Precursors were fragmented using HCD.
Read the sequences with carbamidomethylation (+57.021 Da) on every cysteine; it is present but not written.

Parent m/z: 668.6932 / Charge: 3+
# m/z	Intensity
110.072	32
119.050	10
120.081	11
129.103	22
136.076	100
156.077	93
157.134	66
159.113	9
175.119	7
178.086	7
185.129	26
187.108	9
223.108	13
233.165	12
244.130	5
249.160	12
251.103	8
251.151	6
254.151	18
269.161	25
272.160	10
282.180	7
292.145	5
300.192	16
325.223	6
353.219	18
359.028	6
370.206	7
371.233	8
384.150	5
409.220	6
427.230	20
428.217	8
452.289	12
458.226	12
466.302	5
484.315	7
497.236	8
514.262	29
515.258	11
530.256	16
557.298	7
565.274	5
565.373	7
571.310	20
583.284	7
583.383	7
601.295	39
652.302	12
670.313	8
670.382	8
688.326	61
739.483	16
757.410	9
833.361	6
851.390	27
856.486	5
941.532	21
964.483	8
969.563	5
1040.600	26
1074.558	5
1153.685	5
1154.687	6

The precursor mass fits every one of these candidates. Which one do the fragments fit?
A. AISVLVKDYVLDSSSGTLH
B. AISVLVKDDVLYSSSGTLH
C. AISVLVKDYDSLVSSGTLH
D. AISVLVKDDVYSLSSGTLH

Choice B, AISVLVKDDVLYSSSGTLH. Compare the matched b and y ions: 12 for A, 17 for B, 11 for C and 14 for D.

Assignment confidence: confident, 99%
Peak labels:
H immonium	110.072
Y immonium	136.076
y1	156.077
a2	157.134
internal SV-CO	159.113
b2	185.129
internal SV	187.108
internal YS-CO	223.108
internal KD	244.130
internal YS	251.103
y2-H2O	251.151
b3-H2O	254.151
y2	269.161
b3	272.160
internal ISV-H2O	282.180
y6-H2O²⁺	292.145
internal ISV	300.192
b4-H2O	353.219
y3	370.206
b4	371.233
y4-H2O	409.220
y4	427.230
internal VKDD	458.226
b5-H2O	466.302
b5	484.315
y5	514.262
b6-H2O	565.373
y6-H2O	583.284
b6	583.383
y6	601.295
y7-H2O	670.313
y7	688.326
y8	851.390
b9	941.532
y9	964.483
b10	1040.600
b11	1153.685
b11 isotope	1154.687